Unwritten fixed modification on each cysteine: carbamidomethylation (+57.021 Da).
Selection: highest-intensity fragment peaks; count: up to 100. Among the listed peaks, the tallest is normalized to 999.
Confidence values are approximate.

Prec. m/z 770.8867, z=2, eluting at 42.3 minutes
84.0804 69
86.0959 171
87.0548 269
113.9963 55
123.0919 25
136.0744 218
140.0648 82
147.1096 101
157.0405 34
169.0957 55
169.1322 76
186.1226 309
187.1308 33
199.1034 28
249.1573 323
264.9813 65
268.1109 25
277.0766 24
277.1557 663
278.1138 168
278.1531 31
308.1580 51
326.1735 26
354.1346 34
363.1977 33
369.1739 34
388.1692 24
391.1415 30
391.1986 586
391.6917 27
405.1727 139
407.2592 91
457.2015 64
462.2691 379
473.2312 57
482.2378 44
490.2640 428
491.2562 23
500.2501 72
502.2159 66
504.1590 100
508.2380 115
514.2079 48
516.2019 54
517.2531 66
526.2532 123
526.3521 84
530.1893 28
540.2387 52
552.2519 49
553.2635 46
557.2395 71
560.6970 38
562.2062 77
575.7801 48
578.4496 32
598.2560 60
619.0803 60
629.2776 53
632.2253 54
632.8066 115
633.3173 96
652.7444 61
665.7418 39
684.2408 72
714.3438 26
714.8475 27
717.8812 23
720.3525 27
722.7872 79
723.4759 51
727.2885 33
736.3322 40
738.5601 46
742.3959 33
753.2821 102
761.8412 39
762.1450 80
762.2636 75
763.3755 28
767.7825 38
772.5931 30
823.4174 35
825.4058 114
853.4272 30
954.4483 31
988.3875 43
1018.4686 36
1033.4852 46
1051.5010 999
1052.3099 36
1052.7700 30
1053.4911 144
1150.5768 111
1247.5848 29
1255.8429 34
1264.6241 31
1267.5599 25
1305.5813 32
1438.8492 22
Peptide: LYNVPEPVEHTDK [confident, 99%]
Modifications: none; Cleavages seen: 8 of 12; Protein match: NADH dehydrogenase, subunit L (Ubiquinone) (nuoL, I3R392); Precursor neutral mass: 1539.759 Da; Order not fixed by the main ion series: P7-V8, H10-K13
Fragment matches: 1051.5010 = y9, 277.1557 = b2, 391.1986 = b3, 490.2640 = b4, 462.2691 = a4, 249.1573 = a2, 87.0548 = imm(N), 136.0744 = imm(Y), 86.0959 = imm(L/I), 278.1138 = YN internal, 526.2532 = y9^2, 632.8066 = y11^2, 825.4058 = y7, 1150.5768 = y10, 500.2501 = y4, 84.0804 = imm(K-17), 517.2531 = y9-18^2, 473.2312 = b4-17, 629.2776 = y5, 575.7801 = y10^2, 1033.4852 = y9-18, 482.2378 = y4-18, 363.1977 = a3, 1264.6241 = y11, 954.4483 = y8, 1247.5848 = y11-17, 714.8475 = y12^2 M+1, 714.3438 = y12^2

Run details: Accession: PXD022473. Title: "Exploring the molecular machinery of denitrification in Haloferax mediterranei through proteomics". Organism(s): Haloferax mediterranei ATCC 33500. The sample: strain: R-4 (ATCC 33500); material: membrane fraction (detergent micelles); genotype: wild type; treatment: anaerobic with 50 mM nitrate (denitrifying); time: 6 days anaerobic incubation; medium: 20% salt water with 0.5% yeast extract; extract: Triton X-100 solubilised membrane proteins; method: reversed-phase peptide LC, positive ESI QTOF, Auto MS/MS. The protein sample was treated with trypsin for digestion. MS2 fragmentation method: CID.